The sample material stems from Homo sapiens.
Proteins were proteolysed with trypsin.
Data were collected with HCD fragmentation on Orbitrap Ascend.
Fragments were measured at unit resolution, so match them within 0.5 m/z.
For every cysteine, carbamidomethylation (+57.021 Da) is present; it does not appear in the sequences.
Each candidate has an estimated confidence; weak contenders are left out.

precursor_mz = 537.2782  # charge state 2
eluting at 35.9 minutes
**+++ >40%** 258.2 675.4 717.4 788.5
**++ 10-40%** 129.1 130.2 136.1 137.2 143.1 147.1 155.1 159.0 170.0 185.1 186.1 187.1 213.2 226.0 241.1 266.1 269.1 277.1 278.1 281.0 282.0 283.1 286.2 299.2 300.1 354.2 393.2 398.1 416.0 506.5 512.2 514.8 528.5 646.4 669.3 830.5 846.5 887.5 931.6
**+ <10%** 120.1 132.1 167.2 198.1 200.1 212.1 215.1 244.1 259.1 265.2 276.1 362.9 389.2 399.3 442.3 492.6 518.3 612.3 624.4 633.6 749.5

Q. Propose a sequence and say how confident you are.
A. {"WVIYNDQK(+8)": "almost certain, 99%"}

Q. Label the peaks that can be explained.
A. {"155.1": "y(1)", "283.1": "y(2)", "398.1": "y(3)", "512.2": "y(4)", "675.4": "y(5)", "788.5": "y(6)", "887.5": "y(7)", "286.2": "b(2)", "399.3": "b(3)", "258.2": "a(2)", "528.5": "prec-H2O++", "136.1": "imm. Y"}

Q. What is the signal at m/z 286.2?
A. Ion: b(2). m/z: 286.2. Corresponds to the first 2 residues (WV), charge 1+.

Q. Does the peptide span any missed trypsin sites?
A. No site was missed.

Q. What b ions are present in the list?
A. b2 and b3.

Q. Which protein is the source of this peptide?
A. Ubiquitin carboxyl-terminal hydrolase 5 (USP5, P45974), residues 829 to 836.